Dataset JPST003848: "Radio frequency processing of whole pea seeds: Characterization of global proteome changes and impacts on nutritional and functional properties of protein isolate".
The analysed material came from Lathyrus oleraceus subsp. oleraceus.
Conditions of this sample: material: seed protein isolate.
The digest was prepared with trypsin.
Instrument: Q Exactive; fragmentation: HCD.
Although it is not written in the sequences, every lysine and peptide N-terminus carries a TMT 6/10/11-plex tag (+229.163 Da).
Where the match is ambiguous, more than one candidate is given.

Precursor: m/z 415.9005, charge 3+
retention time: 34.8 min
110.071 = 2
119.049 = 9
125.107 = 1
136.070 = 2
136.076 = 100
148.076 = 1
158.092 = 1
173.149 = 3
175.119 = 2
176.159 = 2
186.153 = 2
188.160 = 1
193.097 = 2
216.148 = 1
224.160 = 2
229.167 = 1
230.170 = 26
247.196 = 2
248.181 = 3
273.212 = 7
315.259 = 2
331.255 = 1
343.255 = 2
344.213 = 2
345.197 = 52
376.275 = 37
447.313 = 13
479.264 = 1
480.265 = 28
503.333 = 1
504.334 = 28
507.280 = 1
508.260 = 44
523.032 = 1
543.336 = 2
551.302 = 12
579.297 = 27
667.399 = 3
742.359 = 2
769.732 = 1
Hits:
#1 DYAYGAK (99%)
Modifications: only the fixed ones; Share of listed intensity explained: 86%; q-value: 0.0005; Observed mass: 1244.680 Da; Order not fixed by the main ion series: none
Assigned peaks:
376.275 y1
447.313 y2
224.160 y2^2
504.334 y3
667.399 y4
345.197 b1
508.260 b2
579.297 b3
742.359 b4
480.265 a2
551.302 a3
136.076 Imm-Y
230.170 whole tag